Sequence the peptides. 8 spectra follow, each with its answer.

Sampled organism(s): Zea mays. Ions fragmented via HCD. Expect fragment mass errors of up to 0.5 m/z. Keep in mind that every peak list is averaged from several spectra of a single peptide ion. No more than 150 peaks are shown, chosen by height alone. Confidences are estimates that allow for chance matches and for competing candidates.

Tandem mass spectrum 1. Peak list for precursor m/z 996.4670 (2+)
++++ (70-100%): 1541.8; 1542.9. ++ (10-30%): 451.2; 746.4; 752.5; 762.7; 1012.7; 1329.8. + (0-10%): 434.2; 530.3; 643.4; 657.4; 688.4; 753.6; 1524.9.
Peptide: ESSM[Oxidation]PDTSELFTNVYKK
Probability correct: 90%
Other possibilities: none
Ion assignments:
434.2,b4-NH3
451.2,b4
530.3,b5-H2O
746.4,b7-H2O
752.5,y6
753.6,y6 isotope
762.7,y13-H2O^2
1012.7,y8
1329.8,y11
1524.9,y13-NH3
1541.8,y13
1542.9,y13 isotope

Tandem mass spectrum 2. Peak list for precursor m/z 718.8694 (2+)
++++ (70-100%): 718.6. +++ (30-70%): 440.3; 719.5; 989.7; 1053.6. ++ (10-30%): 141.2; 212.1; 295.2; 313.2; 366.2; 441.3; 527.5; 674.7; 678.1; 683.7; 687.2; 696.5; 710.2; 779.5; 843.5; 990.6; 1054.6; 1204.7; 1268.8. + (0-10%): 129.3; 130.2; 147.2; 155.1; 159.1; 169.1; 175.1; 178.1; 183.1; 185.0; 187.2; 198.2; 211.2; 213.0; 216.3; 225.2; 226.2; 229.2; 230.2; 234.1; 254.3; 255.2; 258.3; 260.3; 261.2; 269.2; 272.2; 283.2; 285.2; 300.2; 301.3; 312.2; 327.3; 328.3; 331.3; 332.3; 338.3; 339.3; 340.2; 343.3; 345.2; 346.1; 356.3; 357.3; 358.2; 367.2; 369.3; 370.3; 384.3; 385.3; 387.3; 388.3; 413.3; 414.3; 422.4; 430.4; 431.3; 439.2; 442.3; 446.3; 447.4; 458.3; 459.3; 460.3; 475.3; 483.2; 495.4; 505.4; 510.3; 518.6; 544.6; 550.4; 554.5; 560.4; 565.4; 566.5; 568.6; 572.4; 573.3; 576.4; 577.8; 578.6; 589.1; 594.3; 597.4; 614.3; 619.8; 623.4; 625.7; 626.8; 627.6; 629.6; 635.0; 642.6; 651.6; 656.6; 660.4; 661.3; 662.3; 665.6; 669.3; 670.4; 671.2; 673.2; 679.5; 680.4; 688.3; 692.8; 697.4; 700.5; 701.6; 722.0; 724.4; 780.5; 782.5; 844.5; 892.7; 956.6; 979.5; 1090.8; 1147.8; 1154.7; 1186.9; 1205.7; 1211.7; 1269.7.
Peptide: APGGTPIM[Oxidation]QQPAPR
Probability correct: 99%
Other possibilities: none
Ion assignments:
141.2,a2
169.1,b2
175.1,y1
198.2,a3
226.2,b3
254.3,y2-H2O
272.2,y2
283.2,b4
343.3,y3
356.3,a5
366.2,b5-H2O
367.2,b5-H2O isotope
384.3,b5
385.3,b5 isotope
440.3,y4
527.5,y9^2
550.4,y5-H2O
576.4,b7-H2O
577.8,y10^2
683.7,y13^2
696.5,y6
697.4,y6 isotope
710.2,p-H2O^2
843.5,y7
844.5,y7 isotope
956.6,y8
979.5,b10-H2O
1053.6,y9
1054.6,y9 isotope
1154.7,y10
1211.7,y11
1268.8,y12
1269.7,y12 isotope

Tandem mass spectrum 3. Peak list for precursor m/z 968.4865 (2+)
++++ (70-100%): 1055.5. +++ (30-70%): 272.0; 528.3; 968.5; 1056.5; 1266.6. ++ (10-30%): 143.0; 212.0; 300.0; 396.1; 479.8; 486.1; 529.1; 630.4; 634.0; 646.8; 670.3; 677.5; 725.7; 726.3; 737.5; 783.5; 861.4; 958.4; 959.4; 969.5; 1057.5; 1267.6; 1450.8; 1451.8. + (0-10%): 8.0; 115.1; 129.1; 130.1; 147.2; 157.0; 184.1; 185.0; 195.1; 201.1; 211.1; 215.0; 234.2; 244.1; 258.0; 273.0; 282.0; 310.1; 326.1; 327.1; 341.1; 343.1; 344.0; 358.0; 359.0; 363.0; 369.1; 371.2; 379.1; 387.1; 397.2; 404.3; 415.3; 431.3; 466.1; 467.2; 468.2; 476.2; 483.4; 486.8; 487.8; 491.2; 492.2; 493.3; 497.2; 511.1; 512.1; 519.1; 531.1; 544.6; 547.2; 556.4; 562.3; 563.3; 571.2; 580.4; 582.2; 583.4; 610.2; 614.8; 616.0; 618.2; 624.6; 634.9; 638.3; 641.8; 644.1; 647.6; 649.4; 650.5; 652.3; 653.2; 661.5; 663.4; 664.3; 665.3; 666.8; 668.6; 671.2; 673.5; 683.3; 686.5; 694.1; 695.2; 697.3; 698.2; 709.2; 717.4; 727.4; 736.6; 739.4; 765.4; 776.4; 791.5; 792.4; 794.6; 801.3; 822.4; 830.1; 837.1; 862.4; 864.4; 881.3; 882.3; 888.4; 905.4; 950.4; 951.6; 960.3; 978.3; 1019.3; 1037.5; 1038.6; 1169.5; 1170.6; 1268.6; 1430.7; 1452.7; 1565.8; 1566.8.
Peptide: AAEVDPSPNPPPTTASGLSK
Probability correct: 99%
Other possibilities: none
Ion assignments:
115.1,a2
129.1,y1-H2O
143.0,b2
147.2,y1
234.2,y2
244.1,a3
272.0,b3
343.1,a4
371.2,b4
387.1,y4-NH3
404.3,y4
468.2,b5-H2O
479.8,y10^2
486.1,b5
491.2,y5
528.3,y11^2
562.3,y6
634.0,y13^2
652.3,b7-H2O
663.4,y7
670.3,b7
671.2,b7 isotope
677.5,y14^2
726.3,y15^2
739.4,a8
783.5,y16^2
861.4,y9
862.4,y9 isotope
864.4,b9-NH3
881.3,b9
882.3,b9 isotope
958.4,y10
978.3,b10
1037.5,y11-H2O
1038.6,y11-NH3
1055.5,y11
1056.5,y11 isotope
1169.5,y12
1170.6,y12 isotope
1266.6,y13
1267.6,y13 isotope
1450.8,y15
1451.8,y15 isotope
1565.8,y16
1566.8,y16 isotope

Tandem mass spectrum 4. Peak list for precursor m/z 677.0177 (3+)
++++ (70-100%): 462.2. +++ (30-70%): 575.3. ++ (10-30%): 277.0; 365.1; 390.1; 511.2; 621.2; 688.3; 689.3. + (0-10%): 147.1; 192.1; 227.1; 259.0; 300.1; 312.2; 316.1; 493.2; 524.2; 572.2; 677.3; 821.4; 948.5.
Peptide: AFGYTVEALEM[Oxidation]LLLPM[Oxidation]AK
Probability correct: 90%
Other possibilities: none
Ion assignments:
147.1,y1
365.1,y3
462.2,y4
575.3,y5
621.2,b6-H2O
688.3,y6
689.3,y6 isotope
821.4,b8-H2O
948.5,y8

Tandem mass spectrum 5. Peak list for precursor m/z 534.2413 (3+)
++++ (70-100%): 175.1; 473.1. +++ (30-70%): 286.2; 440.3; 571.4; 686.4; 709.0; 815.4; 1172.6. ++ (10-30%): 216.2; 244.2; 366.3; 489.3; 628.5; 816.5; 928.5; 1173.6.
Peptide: AIPM[Oxidation]DELEDMHQR
Probability correct: 99%
Other possibilities: none
Ion assignments:
175.1,y1
286.2,y4^2 or y2-NH3
440.3,y3
473.1,y11^3
571.4,y4
686.4,y5
709.0,y11^2
815.4,y6
816.5,y6 isotope
928.5,y7
1172.6,y9
1173.6,y9 isotope

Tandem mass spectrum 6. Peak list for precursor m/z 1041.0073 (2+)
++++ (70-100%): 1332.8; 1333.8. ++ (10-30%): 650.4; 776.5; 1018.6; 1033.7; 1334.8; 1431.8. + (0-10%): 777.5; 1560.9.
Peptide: EEYVEVPSDSGITFNVAPK
Probability correct: 90%
Other possibilities: none
Ion assignments:
650.4,b5
776.5,y7
1033.7,y10
1332.8,y13
1333.8,y13 isotope
1431.8,y14
1560.9,y15

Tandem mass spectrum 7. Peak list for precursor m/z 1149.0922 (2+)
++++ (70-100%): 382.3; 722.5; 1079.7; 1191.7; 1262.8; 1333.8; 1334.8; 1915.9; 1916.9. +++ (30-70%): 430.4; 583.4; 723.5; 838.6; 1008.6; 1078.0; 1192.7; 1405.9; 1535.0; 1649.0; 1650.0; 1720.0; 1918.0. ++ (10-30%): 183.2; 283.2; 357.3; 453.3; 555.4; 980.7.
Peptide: AAPAAPVADEAAALAAVDYEALAR
Probability correct: 90%
Other possibilities: none
Ion assignments:
283.2,a4
382.3,b5
430.4,y4
722.5,y6
723.5,y6 isotope
1078.0,y22^2
1191.7,y11
1192.7,y11 isotope
1262.8,y12
1333.8,y13
1334.8,y13 isotope
1649.0,y16
1650.0,y16 isotope
1720.0,y17
1915.9,y19
1916.9,y19 isotope

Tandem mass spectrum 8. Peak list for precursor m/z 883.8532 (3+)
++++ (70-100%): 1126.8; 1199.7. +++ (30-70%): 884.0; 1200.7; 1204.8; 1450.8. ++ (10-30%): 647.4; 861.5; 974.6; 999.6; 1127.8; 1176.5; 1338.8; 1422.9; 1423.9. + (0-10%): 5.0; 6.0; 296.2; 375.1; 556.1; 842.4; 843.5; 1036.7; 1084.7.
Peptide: AGLGVFANLRPAAVLPQLVDASTLKK
Probability correct: 90%
Other possibilities: none
Ion assignments:
647.4,y6
843.5,b9 or y8-H2O
861.5,y8
974.6,y9
999.6,b10
1084.7,y10-H2O
1126.8,y21^2
1176.5,y22^2
1199.7,y11
1200.7,y11 isotope
1204.8,y23^2
1450.8,b15